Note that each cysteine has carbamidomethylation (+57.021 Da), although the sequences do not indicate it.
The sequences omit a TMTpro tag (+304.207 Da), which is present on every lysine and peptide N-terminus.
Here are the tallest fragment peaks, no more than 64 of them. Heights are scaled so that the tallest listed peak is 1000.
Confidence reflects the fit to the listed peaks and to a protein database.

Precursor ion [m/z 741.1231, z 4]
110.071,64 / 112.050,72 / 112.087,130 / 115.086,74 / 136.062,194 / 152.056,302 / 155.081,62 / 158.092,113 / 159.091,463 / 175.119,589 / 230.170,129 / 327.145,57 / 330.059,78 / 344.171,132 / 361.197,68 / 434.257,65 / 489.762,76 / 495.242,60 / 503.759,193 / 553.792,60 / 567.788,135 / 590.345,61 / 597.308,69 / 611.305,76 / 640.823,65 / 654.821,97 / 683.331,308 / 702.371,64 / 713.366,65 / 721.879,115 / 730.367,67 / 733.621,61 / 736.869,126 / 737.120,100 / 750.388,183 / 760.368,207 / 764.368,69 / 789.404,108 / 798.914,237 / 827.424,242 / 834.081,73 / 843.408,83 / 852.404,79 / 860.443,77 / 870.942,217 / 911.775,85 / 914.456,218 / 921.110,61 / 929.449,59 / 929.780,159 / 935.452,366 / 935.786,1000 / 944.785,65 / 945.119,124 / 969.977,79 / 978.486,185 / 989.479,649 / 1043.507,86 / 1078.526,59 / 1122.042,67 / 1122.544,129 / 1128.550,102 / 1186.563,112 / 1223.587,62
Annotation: 112.087: immonium R-NH3, 155.081: internal GP, 158.092: y1-NH3, 159.091: immonium W, 175.119: y1, 344.171: y2-NH3, 361.197: y2, 434.257: b1, 495.242: y8 2+, 503.759: b6 2+, 567.788: b7 2+, 611.305: b8 2+, 654.821: b9 2+, 683.331: b10 2+, 702.371: b3-NH3, 713.366: y12-NH3 2+, 721.879: y12 2+, 736.869: p-NH3 4+, 737.120: p-NH3 4+ 13C, 750.388: y13 2+, 760.368: b12 2+, 764.368: y6, 789.404: b4-NH3, 798.914: y14 2+, 827.424: y15 2+, 834.081: b21 3+, 843.408: y23 3+, 852.404: b14 2+, 860.443: b5-NH3, 870.942: y16 2+, 914.456: y17 2+, 969.977: y18-NH3 2+, 978.486: y18 2+, 989.479: y8, 1078.526: y20 2+, 1122.042: y21 2+, 1122.544: y21 2+ 13C, 1128.550: y9-NH3, 1186.563: y22 2+
Best hit: ERESAEQSSGPGPSLRPQNSTTWR (99%)
Monoisotopic mass: 2960.4661 Da
Share of listed intensity explained: 64%
Bonds covered: 17 of 23
Order not fixed by the main ion series: A5-E6, P13-S14, L15-R16, P17-Q18, N19-T21

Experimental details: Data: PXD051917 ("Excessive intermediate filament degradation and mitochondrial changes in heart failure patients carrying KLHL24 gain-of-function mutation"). The material is from Homo sapiens. Cleavage enzyme: trypsin. Mass spectrometer Orbitrap Exploris 480, fragmentation HCD.